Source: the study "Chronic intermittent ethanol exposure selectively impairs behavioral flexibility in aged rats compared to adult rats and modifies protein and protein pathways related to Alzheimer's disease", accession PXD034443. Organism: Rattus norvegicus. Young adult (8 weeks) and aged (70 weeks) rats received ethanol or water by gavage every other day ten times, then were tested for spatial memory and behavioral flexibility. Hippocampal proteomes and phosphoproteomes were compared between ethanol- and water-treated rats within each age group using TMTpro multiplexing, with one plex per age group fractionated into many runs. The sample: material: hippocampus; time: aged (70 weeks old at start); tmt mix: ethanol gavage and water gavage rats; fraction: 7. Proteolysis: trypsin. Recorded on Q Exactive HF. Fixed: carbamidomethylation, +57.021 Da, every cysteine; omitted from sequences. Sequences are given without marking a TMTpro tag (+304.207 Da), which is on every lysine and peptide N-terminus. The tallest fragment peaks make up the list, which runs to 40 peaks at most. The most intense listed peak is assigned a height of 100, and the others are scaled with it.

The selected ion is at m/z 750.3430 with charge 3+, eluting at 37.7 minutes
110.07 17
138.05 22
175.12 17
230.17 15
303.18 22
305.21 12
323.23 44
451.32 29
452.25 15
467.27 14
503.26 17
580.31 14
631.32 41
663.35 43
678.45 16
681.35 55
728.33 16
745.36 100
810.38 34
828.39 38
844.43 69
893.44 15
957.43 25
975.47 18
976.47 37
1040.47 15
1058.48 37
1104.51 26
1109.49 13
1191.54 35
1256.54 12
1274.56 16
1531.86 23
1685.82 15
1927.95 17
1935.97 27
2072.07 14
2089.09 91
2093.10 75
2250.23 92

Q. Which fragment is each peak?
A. y1 +R at 175.12, y2 +Q at 303.18, y4 +AE at 503.26, y6 +GA at 631.32, y7 +N at 745.36, y8 +V at 844.43, y9 +M at 975.47, y10 +E at 1104.51, y11 +S at 1191.54, b1 +M(+15.99) at 452.25, b3 +AG at 580.31, b4 +T at 681.35, b5 +M(+15.99) at 828.39, b6 +E at 957.43, b7 +T at 1058.48, b9 +SE at 1274.56, y7-NH3 at 728.33, b4-H2O at 663.35, b5-H2O at 810.38, b6-CH4SO at 893.44, b7-H2O at 1040.47, b9-H2O at 1256.54, tag ion at 305.21

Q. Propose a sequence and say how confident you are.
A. M(+15.99)AGTM(+15.99)ETSEMVNGAAEQR - 0.99

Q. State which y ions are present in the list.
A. y1, y2, y4, y6, y7, y8, y9, y10 and y11.

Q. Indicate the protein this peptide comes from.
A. Spectrin beta chain (Sptbn1, A6JQC5), residues 2140 to 2157.

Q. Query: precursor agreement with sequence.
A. Compared with the calculated m/z (750.3438), the error amounts to -1.0 ppm.